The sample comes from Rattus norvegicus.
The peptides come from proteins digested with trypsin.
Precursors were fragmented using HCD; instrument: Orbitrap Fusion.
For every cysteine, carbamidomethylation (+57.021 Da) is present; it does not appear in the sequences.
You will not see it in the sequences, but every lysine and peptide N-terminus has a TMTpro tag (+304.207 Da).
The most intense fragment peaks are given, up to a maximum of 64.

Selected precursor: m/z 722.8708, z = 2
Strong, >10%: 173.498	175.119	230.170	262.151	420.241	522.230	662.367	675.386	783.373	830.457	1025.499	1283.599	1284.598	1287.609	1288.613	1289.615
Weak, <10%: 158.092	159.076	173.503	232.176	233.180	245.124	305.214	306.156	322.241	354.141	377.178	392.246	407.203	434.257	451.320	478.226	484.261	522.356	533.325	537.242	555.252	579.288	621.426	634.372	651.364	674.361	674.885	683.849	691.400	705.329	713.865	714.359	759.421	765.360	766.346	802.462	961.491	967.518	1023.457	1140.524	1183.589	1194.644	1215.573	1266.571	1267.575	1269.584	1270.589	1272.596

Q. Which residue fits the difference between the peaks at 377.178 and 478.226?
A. Measured gap 101.048 versus residue mass 101.048: a match to threonine (T).

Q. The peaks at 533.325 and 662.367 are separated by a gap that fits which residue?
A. Measured gap 129.042 versus residue mass 129.043: a match to glutamate (E).

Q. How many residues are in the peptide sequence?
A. The peptide has 10 residues.

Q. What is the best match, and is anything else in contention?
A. DLEPAHTDSR
Probability correct: 99%
Other possibilities: none

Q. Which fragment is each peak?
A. y(1) 175.119, y(2) 262.151, y(3) 377.178, y(4) 478.226, y(7) 783.373, y(9) 1025.499, b(1) 420.241, b(2) 533.325, b(3) 662.367, b(4) 759.421, b(5) 830.457, b(6) 967.518, b(6)^2+ 484.261, b(8) 1183.589, y(1)-NH3 158.092, y(2)-NH3 245.124, y(7)-H2O 765.360, y(7)-NH3 766.346, a(1) 392.246, a(3) 634.372, a(5) 802.462, precursor-H2O^2+ 713.865, precursor-NH3^2+ 714.359, int. PAH 306.156, int. HTD 354.141, int. PAHT 407.203, int. PAHTD 522.230, cleaved tag 305.214

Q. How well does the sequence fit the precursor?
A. Calculated m/z: 722.8712; error: -0.6 ppm.

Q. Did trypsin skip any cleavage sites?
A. Zero missed sites.